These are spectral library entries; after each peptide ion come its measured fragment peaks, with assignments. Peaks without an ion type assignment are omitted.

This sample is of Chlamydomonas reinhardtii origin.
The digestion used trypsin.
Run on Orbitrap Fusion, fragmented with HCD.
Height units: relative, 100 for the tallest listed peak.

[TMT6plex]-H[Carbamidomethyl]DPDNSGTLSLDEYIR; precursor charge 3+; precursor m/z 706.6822
	175.119 <14> y1
	212.629 <9> b1++
	230.170 <14> tag ion
	270.142 <11> b2++
	376.184 <29> b4++
	424.254 <6> b1
	424.695 <6> b5-NH3++
	433.204 <25> b5++
	451.266 <11> y3
	467.714 <15> b6-H2O++
	476.720 <20> b6++
	496.224 <15> b7-H2O++
	505.229 <18> b7++
	539.278 <55> b2
	546.750 <36> b8-H2O++
	555.756 <13> b8++
	580.311 <26> y4
	646.810 <4> b10-H2O++
	695.336 <35> y5
	751.357 <19> b4
	808.422 <29> y6
	865.399 <15> b5
	895.453 <100> y7
	952.433 <6> b6
	1008.538 <40> y8
	1109.585 <14> y9
	1148.596 <4> y10-H2O
	1166.606 <23> y10
	1253.629 <6> y11
	1254.641 <8> y11 isotope
	1367.680 <5> y12
Match probability: 0.90

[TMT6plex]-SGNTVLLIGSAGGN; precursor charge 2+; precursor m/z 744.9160
	133.061 <13> y1
	173.056 <3> y2-NH3
	190.083 <7> y2
	198.088 <3> int NT-H2O
	199.181 <2> int LL-CO
	216.097 <2> int NT
	227.175 <3> int LL
	230.078 <2> y3-NH3
	230.171 <9> tag ion
	247.104 <11> y3
	255.108 <2> int GNT-H2O
	273.120 <5> int GNT
	301.115 <2> y4-NH3
	317.203 <2> b1
	318.141 <8> y4
	405.174 <3> y5
	444.182 <3> y6-H2O
	462.195 <7> y6
	488.267 <3> b3
	561.318 <3> a4
	571.305 <3> b4-H2O
	575.279 <4> y7
	589.316 <19> b4
	660.391 <7> a5
	670.376 <4> b5-H2O
	688.384 <60> b5
	773.475 <4> a6
	801.469 <100> b6
	886.558 <6> a7
	914.554 <92> b7
	1027.639 <20> b8
	1084.658 <9> b9
	1153.688 <2> b10-H2O
Match probability: 0.99